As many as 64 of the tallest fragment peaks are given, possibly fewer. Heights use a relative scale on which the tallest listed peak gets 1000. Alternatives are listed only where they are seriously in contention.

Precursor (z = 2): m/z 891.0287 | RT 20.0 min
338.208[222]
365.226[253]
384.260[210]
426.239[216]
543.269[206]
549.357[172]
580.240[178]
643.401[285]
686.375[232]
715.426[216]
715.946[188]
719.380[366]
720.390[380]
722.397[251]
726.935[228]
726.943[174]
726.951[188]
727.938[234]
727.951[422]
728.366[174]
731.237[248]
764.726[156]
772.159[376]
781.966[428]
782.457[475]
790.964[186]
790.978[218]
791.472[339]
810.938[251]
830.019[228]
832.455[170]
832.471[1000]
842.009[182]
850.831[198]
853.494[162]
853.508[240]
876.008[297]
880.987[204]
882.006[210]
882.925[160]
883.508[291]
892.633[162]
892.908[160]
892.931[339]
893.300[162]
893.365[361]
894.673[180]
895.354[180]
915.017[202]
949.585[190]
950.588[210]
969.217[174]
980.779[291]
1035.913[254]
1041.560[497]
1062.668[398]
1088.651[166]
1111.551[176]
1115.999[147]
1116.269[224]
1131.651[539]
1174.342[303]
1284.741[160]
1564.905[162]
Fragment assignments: y_6 = 719.380, y_7 +I = 832.471, y_9 +KK = 1088.651, y_13++ = 726.935, y_14++ +Q = 790.964, b_4 = 426.239, b_9 = 949.585, b_10 +I = 1062.668, b_13++ +PNR = 715.426, b_15++ +YL = 853.508, y_14-NH3++ = 782.457, prec-H2O++ = 882.006, y_14++ 13C = 791.472, b_9 13C = 950.588
Assignment: SLQPAPVKKIPNRYLG
Match confidence: 99%
Modified residues: none | Molecular formula: C82H137N23O21 | Mass error: +3.9 ppm | Bonds covered: 8 of 15 | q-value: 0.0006 | Taxon: Mus musculus | Residues the ladder does not order: S1-L2, A5-V7, P11-R13, Y14-L15

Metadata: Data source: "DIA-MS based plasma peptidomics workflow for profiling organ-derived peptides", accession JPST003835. The sample under study is from Mus musculus. The peptides were not produced by a protease digestion step. Source instrument: timsTOF HT.